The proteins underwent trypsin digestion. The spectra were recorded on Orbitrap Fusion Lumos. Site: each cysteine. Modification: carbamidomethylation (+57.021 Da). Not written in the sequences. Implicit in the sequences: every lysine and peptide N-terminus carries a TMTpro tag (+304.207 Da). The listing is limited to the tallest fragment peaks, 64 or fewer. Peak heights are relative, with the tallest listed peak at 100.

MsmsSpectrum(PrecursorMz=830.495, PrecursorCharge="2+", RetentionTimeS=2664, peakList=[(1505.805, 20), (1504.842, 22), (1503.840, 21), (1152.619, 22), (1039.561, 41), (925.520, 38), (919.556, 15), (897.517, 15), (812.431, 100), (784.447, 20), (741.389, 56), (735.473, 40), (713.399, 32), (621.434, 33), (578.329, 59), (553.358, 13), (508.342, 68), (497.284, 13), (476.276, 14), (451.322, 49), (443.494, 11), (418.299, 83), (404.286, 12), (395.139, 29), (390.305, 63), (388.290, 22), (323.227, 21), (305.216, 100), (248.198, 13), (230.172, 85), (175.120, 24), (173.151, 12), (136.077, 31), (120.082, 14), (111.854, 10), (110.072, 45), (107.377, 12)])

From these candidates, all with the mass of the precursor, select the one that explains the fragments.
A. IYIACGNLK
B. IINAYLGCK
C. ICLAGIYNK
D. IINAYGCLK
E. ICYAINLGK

Pick E, ICYAINLGK.

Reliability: very high, 99%
Peak labels: y1 +K at 451.322, y2 +G at 508.342, y3 +L at 621.434, y4 +N at 735.473, b1 +I at 418.299, b2 +C at 578.329, b3 +Y at 741.389, b4 +A at 812.431, b5 +I at 925.520, b6 +N at 1039.561, a1 at 390.305, a3 at 713.399, a5 at 897.517, internal CYA at 395.139, imm. Y at 136.077, intact tag at 305.216